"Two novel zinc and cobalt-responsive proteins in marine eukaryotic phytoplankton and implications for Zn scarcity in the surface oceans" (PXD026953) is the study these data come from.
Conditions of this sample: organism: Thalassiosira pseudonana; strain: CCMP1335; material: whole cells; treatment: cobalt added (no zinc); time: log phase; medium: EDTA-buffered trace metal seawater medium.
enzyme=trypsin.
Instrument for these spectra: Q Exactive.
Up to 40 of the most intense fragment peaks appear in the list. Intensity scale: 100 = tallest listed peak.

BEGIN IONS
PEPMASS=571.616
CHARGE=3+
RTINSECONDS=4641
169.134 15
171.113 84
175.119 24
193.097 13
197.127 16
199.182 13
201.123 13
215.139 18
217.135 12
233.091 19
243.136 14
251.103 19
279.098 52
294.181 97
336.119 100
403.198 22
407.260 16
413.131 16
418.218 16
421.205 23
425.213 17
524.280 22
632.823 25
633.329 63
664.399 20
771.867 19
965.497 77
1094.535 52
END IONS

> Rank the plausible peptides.
AVYDGLEGEDKEIFK
Probability: 0.99
Other candidates: -

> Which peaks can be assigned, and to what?
mz,ion
171.113,b2+
215.139,int LE-CO
243.136,int LE
251.103,int YD-CO
279.098,int YD
294.181,y2+
336.119,int YDG
407.260,y3+
632.823,y11++
664.399,y5+
771.867,y13++
965.497,y8+
1094.535,y9+

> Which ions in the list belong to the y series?
y2, y3, y5, y8, y9, y11 and y13.

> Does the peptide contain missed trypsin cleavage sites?
The missed-cleavage count is 1, with no cut after K11.